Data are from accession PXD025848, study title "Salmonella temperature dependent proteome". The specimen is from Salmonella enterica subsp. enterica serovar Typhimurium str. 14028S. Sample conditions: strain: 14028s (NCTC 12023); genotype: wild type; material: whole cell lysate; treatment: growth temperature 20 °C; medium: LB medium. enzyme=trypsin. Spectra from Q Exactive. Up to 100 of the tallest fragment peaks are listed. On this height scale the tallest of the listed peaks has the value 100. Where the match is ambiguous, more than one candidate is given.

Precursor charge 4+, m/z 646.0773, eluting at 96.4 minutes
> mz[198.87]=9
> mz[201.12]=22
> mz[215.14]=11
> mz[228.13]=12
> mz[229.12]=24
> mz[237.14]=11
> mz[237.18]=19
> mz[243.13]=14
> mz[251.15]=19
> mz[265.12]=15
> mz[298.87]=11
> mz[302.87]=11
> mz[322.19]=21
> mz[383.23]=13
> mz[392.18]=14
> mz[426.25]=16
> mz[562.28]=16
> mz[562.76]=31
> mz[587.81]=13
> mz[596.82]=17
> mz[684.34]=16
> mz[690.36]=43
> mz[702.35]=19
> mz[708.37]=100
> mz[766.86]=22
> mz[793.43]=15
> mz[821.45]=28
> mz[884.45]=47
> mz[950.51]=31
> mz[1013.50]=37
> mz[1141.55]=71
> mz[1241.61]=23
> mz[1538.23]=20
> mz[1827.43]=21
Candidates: {"LHALESGIEVEYVQETVEEHAAK": 0.99}
Mods: none | Elemental formula: C113H177N29O40 | Monoisotopic mass: 2580.2708 Da | Precursor error: +3.6 ppm | Bond coverage: 12 of 22 | Neutral mass: 2580.280 Da
Matched peaks: 201.12 (y2-NH3) | 215.14 (int(LE-CO)) | 228.13 (int(VQ)) | 229.12 (int(EV)) | 243.13 (int(LE)) | 251.15 (b2) | 322.19 (b3) | 392.18 (int(VEY)) | 426.25 (y4) | 562.28 (y10-H2O++) | 562.76 (y10-NH3++) | 684.34 (y6) | 690.36 (b7-H2O) | 702.35 (y12++) | 708.37 (b7) | 766.86 (y13++) | 821.45 (b8) | 884.45 (y8) | 950.51 (b9) | 1013.50 (y9) | 1141.55 (y10)